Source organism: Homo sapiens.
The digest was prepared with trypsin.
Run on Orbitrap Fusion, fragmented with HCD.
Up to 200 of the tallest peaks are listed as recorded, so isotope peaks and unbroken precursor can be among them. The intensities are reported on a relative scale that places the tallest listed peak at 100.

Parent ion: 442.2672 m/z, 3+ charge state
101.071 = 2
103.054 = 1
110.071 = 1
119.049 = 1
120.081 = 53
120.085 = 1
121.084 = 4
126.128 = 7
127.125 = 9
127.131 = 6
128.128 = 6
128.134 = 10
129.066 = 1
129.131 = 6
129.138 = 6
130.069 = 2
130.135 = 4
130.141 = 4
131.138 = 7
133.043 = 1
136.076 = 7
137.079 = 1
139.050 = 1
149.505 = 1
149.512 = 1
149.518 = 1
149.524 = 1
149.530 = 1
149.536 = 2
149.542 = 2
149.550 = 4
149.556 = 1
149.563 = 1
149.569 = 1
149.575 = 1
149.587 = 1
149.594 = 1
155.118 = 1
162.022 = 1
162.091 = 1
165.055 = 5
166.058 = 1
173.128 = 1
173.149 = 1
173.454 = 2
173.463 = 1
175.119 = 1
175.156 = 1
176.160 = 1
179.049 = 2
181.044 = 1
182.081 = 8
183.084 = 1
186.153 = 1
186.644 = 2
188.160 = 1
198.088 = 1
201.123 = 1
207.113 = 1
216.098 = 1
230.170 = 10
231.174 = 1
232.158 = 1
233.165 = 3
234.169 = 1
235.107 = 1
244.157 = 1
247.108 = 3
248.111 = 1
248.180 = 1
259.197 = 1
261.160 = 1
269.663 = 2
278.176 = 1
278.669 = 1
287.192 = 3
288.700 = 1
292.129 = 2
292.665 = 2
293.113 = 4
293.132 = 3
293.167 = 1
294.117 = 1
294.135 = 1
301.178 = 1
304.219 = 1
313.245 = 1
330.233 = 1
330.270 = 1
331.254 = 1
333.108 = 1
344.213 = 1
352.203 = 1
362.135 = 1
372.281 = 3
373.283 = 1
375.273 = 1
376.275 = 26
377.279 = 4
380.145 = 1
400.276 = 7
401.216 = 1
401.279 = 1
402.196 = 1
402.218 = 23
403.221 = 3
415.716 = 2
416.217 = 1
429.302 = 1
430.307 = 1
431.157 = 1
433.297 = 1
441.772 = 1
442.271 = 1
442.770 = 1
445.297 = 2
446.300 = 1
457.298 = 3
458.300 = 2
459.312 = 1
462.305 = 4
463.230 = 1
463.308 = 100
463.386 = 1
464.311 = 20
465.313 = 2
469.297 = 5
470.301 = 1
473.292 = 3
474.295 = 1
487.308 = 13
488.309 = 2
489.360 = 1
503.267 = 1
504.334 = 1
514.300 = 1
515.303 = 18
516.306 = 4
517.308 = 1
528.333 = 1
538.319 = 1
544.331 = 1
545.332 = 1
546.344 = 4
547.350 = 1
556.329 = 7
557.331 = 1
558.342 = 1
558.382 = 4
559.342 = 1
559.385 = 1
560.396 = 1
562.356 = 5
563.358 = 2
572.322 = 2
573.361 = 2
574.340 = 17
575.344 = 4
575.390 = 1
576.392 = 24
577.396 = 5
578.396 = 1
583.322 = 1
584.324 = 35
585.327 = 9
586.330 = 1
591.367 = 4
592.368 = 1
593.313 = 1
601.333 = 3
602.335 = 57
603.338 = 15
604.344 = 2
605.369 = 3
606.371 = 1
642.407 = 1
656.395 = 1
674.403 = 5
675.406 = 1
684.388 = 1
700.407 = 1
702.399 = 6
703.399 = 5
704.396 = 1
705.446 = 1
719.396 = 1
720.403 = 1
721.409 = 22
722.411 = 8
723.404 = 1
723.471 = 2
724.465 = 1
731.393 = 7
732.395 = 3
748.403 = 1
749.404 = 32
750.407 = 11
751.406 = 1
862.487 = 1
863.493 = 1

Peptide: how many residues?
Residues: 8.

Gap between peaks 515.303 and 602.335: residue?
A gap of 87.032 fits serine (S), residue mass 87.032.

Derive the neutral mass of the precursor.
1323.780 Da, from (m/z − 1.00728) × 3.

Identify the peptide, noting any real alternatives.
[TMT6plex]-GDLSFLSK[TMT6plex], confident, 99%

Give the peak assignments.
y(1) = 376.275 | y(2) = 463.308 | y(2)^2 = 232.158 | y(3) = 576.392 | y(3)^2 = 288.700 | b(1) = 287.192 | b(2) = 402.218 | b(3) = 515.303 | b(4) = 602.335 | b(5) = 749.404 | b(6) = 862.487 | y(2)-H2O = 445.297 | y(3)-H2O = 558.382 | y(4)-H2O = 705.446 | b(4)-H2O = 584.324 | b(5)-H2O = 731.393 | a(1) = 259.197 | a(3) = 487.308 | a(4) = 574.340 | a(5) = 721.409 | int. LS-CO = 173.128 | int. LS = 201.123 | int. SF-CO = 207.113 | int. FL-CO = 233.165 | int. SF = 235.107 | int. FL = 261.160 | Imm-F = 120.081 | whole tag = 230.170 | reporter = 126.128 | reporter = 127.125 | reporter = 127.131 | reporter = 128.128 | reporter = 128.134 | reporter = 129.131 | reporter = 129.138 | reporter = 130.135 | reporter = 130.141 | reporter = 131.138 | Imm-F iso1 = 121.084 | whole tag iso1 = 231.174 | int. FL-CO iso1 = 234.169 | y(1) iso1 = 377.279 | b(2) iso1 = 403.221 | y(2)-H2O iso1 = 446.300 | y(2) iso1 = 464.311 | y(2) iso2 = 465.313 | a(3) iso1 = 488.309 | b(3) iso1 = 516.306 | b(3) iso2 = 517.308 | y(3)-H2O iso1 = 559.385 | a(4) iso1 = 575.344 | y(3) iso1 = 577.396 | y(3) iso2 = 578.396 | b(4)-H2O iso1 = 585.327 | b(4)-H2O iso2 = 586.330 | b(4) iso1 = 603.338 | b(4) iso2 = 604.344 | a(5) iso1 = 722.411 | b(5)-H2O iso1 = 732.395 | b(5) iso1 = 750.407 | b(5) iso2 = 751.406 | b(6) iso1 = 863.493

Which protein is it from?
Outer dynein arm-docking complex subunit 4 (ODAD4, Q96NG3), residues 143 to 150.

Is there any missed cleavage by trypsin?
There are none.

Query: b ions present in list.
b1, b2, b3, b4, b5 and b6.

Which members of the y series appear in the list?
y1, y2 and y3.